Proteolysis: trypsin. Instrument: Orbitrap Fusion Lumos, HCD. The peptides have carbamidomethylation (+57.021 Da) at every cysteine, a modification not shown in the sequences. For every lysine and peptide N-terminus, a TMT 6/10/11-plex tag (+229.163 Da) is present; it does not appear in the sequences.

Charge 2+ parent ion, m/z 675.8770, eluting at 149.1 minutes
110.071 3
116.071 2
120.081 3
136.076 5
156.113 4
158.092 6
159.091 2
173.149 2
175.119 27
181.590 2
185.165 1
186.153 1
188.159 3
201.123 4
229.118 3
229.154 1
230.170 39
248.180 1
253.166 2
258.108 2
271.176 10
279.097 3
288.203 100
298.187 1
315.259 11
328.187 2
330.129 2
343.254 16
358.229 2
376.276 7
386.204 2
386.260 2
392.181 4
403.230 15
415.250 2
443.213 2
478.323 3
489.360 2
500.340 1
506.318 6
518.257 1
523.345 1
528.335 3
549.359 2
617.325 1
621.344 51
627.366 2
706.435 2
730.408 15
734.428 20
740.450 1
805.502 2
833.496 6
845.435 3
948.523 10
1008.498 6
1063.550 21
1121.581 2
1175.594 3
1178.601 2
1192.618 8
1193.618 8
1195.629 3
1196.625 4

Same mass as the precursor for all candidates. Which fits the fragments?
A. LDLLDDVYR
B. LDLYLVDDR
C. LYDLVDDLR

C
Per candidate, the matched b and y ions number 3 for A, 5 for B and 15 for C.

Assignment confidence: very high, 99%
Fragment matches: y1 175.119, y2 288.203, y3 403.230, y4 518.257, y5 617.325, y6 730.408, y7 845.435, y8 1008.498, b1 343.254, b2 506.318, b3 621.344, b4 734.428, b5 833.496, b6 948.523, b7 1063.550, y1-NH3 158.092, y2-NH3 271.176, y3-NH3 386.204, a1 315.259, a2 478.323, a4 706.435, a5 805.502, internal-DL-CO 201.123, internal-DL 229.118, internal-YD 279.097, internal-DLV 328.187, internal-VDD 330.129, internal-YDL 392.181, internal-DLVD 443.213, Imm-Y 136.076, cleaved tag 230.170